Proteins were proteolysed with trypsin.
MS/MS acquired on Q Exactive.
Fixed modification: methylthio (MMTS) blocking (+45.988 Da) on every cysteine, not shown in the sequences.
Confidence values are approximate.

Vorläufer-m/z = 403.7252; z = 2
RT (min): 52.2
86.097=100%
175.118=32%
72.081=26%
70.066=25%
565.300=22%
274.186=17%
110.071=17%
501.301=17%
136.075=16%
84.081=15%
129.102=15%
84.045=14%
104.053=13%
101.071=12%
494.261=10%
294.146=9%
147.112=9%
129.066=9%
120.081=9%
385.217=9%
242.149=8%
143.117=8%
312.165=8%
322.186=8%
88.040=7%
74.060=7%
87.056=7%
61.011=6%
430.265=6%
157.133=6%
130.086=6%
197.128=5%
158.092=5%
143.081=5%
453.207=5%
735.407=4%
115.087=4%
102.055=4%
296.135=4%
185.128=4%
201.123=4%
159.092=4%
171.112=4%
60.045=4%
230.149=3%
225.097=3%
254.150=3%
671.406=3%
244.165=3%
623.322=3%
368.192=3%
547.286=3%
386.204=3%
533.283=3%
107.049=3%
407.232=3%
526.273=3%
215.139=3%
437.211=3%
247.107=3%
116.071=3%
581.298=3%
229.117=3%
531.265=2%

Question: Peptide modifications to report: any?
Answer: Yes, namely oxidation on M7.

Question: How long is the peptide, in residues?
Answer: The peptide is 8 residues long.

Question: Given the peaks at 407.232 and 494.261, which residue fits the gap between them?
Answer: The interval measures 87.029 and matches serine (S), residue mass 87.032.

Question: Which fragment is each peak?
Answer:
60.045,immonium S
84.081,immonium K-NH3
86.097,immonium L/I
101.071,a2
104.053,immonium M
129.066,b2
129.102,y1-H2O
130.086,y1-NH3
147.112,y1
230.149,y2-CH4SO
242.149,b3
294.146,y2
407.232,y3
430.265,y4-CH4SO
494.261,y4
501.301,y5-CH4SO
547.286,y5-H2O
565.300,y5
671.406,y7-CH4SO
735.407,y7

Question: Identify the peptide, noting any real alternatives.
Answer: AGIASLM[Oxidation]K
Match confidence: 99%

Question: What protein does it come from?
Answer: E3 ubiquitin-protein ligase TOM1 (TOM1, Q03280), residues 2458 to 2465.

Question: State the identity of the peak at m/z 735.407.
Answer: At m/z 735.407: y7, corresponding to the last 7 residues (GIASLMK), charge 1+.

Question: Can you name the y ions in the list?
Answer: y1, y2, y3, y4, y5 and y7.